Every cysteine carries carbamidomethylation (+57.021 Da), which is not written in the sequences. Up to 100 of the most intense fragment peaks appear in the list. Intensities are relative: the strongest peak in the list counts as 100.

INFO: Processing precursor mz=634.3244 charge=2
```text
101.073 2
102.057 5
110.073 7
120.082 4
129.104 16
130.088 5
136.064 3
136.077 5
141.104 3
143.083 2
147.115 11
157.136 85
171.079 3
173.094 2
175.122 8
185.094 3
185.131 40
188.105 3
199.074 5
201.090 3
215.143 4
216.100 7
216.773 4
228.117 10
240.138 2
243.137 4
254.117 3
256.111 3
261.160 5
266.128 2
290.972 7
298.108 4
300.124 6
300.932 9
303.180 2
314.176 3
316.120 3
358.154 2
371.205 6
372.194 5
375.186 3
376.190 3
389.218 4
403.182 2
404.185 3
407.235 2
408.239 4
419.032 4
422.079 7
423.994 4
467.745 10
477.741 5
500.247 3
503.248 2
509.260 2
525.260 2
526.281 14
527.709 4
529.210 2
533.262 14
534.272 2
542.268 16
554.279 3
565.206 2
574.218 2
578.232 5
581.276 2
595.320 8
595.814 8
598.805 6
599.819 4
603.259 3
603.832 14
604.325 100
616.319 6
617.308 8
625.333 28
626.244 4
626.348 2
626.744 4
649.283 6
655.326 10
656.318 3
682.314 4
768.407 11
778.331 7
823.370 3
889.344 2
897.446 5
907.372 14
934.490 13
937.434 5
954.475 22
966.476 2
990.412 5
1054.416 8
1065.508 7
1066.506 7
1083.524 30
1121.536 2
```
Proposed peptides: {"AIEGELEHQNK": "99%"}
Mods: none; Chemical formula: C53H86N16O20; Share of listed intensity explained: 46%; Backbone bonds with an ion: 10 of 10; Measured neutral mass: 1266.634 Da; Residues the ladder does not order: none
Fragment ions:
  101.073 immonium Q
  102.057 immonium E
  110.073 immonium H
  129.104 y1-18
  130.088 y1-17
  147.115 y1
  157.136 a2
  185.131 b2
  261.160 y2
  298.108 internal EGE-18
  314.176 b3
  316.120 internal EGE
  371.205 y3-18
  372.194 y3-17
  376.190 y6-17(2+)
  389.218 y3
  477.741 y8(2+)
  500.247 b5
  509.260 y4-17
  526.281 y4
  533.262 y9-18(2+)
  542.268 y9(2+)
  595.320 b6-18
  598.805 y10(2+)
  655.326 y5
  768.407 y6
  897.446 y7
  954.475 y8
  1065.508 y9-18
  1066.506 y9-17
  1083.524 y9
  1121.536 b10

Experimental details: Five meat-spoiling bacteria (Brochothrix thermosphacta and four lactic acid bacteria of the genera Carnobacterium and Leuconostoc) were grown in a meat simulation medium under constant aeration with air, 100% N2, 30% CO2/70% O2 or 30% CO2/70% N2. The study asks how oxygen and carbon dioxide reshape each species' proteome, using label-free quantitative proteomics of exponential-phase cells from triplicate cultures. Conditions of this sample: material: bacterial cells; medium: meat simulation medium; time: exponential growth phase. Enzymatic digestion was performed using trypsin. Spectra were recorded on Q Exactive HF-X using HCD fragmentation.